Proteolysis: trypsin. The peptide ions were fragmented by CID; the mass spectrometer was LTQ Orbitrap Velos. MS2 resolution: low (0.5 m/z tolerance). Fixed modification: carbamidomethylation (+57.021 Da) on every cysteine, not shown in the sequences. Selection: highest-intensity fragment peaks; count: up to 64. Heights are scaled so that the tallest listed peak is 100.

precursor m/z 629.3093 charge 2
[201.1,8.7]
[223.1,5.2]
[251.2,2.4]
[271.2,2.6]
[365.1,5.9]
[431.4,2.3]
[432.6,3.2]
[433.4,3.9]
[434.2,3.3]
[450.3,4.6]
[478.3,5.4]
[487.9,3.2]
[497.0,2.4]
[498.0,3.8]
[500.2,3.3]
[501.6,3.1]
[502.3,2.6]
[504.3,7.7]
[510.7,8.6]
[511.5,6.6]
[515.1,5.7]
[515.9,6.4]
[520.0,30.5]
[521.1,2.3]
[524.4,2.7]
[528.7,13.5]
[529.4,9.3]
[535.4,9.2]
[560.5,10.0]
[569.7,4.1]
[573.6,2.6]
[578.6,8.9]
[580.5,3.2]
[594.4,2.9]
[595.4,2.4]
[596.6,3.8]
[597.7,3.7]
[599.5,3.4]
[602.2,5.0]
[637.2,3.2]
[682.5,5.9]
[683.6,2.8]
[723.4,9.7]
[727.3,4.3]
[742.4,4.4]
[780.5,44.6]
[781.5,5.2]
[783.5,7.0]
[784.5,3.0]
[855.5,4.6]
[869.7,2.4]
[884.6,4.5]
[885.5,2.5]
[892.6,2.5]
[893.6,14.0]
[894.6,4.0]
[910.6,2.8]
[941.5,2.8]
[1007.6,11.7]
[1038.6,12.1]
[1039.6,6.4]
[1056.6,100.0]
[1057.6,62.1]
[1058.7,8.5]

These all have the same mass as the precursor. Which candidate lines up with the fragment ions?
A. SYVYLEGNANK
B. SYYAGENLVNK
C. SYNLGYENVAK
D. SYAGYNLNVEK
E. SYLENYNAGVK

C: SYNLGYENVAK. b and y ions matched: 3 for A, 3 for B, 12 for C, 4 for D and 6 for E.

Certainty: 99%
Peak annotations: y2-NH3 = 201.1, a2 = 223.1, b2 = 251.2, b3 = 365.1, y4 = 431.4, a4 = 450.3, b4 = 478.3, b5 = 535.4, y5 = 560.5, y6 = 723.4, y7 = 780.5, y7 iso1 = 781.5, y8 = 893.6, y8 iso1 = 894.6, b8 = 941.5, y9 = 1007.6